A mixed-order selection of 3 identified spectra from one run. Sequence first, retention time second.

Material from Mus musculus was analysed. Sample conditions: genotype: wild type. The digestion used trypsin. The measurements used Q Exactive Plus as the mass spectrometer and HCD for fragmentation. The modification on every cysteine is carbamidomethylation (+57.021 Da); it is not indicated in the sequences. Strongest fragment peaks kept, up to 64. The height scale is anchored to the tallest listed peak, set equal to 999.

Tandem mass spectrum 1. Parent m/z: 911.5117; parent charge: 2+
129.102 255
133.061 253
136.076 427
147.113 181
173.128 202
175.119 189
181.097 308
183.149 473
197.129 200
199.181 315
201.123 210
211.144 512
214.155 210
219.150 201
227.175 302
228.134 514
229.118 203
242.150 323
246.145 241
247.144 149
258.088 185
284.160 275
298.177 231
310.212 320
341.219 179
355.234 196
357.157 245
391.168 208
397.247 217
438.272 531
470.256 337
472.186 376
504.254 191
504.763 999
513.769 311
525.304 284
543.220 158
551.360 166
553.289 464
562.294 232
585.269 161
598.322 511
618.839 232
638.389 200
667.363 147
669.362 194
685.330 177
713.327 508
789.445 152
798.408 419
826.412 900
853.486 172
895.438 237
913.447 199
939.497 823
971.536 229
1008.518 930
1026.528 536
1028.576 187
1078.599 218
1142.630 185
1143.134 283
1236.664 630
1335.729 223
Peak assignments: y1 133.061 | y2 246.145 | b2 211.144 | b5 585.269 | b7 713.327 | b8 826.412 | b9 939.497 | b10 1026.528 | b12 1236.664 | b13 1335.729 | y2-H2O 228.134 | y2-NH3 229.118 | y3-H2O 341.219 | y4-NH3 470.256 | b10-H2O 1008.518 | a2 183.149 | a7 685.330 | int AGL 242.150 | int ISP 298.177 | int PLV 310.212 | int QLL 355.234 | int PCV 357.157 | int SPLV 397.247 | int PLVQ 438.272 | int PCVD 472.186 | int PCVDA 543.220
Peptide: IPCVDAGLISPLVQLLN
Match confidence: 0.95
Eluted at 168.5 min

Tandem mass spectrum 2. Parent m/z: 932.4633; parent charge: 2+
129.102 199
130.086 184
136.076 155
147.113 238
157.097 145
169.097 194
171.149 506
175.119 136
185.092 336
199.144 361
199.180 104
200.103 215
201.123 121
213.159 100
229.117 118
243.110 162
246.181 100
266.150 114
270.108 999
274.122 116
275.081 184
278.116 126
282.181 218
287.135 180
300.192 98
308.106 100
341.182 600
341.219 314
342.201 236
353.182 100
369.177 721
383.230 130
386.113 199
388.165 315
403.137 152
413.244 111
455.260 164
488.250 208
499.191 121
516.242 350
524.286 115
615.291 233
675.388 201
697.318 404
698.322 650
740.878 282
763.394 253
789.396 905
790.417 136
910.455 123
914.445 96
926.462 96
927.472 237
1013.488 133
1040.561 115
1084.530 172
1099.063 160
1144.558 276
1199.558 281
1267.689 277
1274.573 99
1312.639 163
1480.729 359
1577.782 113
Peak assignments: y1 147.113 | y7 763.394 | y8 926.462 | y9 1013.488 | y10 1084.530 | y11 1199.558 | y12 1312.639 | y14 1480.729 | y15 1577.782 | y15++ 789.396 | b2 200.103 | b3 287.135 | y1-H2O 129.102 | y1-NH3 130.086 | b3-NH3 270.108 | int PPA 266.150 | int PAI 282.181 | int SPPA 353.182 | imm. Y 136.076
Peptide: AQSPPAIN[Deamidated]ASYGPFSVEK
Match confidence: 0.98
Eluted at 106.1 min

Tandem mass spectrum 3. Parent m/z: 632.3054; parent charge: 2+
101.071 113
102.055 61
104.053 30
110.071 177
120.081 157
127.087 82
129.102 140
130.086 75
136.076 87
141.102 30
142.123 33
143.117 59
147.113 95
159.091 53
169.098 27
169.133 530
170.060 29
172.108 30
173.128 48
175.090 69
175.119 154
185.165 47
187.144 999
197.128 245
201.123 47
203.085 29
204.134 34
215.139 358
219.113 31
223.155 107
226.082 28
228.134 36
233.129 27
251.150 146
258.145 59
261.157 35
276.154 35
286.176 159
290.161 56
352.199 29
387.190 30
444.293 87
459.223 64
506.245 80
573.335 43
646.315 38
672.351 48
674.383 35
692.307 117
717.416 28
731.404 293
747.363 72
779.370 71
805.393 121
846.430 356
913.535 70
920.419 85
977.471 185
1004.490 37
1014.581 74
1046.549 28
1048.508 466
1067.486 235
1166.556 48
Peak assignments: y1 147.113 | y2 276.154 | y4 506.245 | y6 692.307 | y7 805.393 | y8 920.419 | y9 1067.486 | y10 1166.556 | b2 197.128 | b4 459.223 | y1-H2O 129.102 | y1-NH3 130.086 | y2-H2O 258.145 | y3-H2O 387.190 | a2 169.133 | imm. E 102.055 | imm. F 120.081
Peptide: PVFDLGETEEK
Match confidence: 0.99
Eluted at 83.3 min